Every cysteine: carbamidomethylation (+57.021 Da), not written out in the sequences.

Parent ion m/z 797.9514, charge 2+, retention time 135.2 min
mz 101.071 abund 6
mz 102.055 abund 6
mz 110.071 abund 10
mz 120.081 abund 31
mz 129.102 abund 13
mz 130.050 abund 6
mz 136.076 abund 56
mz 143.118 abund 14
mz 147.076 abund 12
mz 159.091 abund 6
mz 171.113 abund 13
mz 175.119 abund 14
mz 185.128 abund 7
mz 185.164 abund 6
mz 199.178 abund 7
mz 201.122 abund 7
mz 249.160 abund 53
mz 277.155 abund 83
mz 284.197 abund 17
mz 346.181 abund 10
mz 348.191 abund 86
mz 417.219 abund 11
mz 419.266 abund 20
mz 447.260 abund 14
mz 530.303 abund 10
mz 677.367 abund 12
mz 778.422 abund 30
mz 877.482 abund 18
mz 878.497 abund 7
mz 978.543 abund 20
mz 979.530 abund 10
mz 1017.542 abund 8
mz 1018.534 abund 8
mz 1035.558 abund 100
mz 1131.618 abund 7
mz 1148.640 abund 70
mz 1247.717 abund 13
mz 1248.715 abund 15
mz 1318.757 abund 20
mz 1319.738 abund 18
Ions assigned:
1035.558 → y10
348.191 → b3
277.155 → b2
1148.640 → y11
136.076 → imm Y
249.160 → a2
120.081 → imm F
778.422 → y7
978.543 → y9
1318.757 → y13
419.266 → a4
877.482 → y8
284.197 → int LAV
1248.715 → y12 M+1
175.119 → y1
447.260 → b4
143.118 → int AV-28
1247.717 → y12
171.113 → int AV
677.367 → y6
417.219 → y4
530.303 → y5
346.181 → y3
1018.534 → y10-17
1017.542 → y10-18
1131.618 → y11-17
185.128 → int LA
201.122 → int TV
Ranking:
- YLAVLGTVTFLAGNR: 99%
PTMs: none
Elemental formula: C74H119N19O20
Theoretical neutral mass: 1593.8879 Da
Intensity explained: 88%
Bond coverage: 12 of 14
Protein match: Dolichyl-diphosphooligosaccharide--protein glycosyltransferase subunit 2 (Rpn2, Q9DBG6)
Taxon: Mus musculus
Neutral mass: 1593.888 Da
Residues whose order the peaks leave open: Y1-L2, G13-N14

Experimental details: Source organism: Mus musculus. Experimental condition: genotype: wild type; material: spleen; extract: integral membrane fraction (carbonate-extracted); time: adult. Protein digestion was performed with trypsin.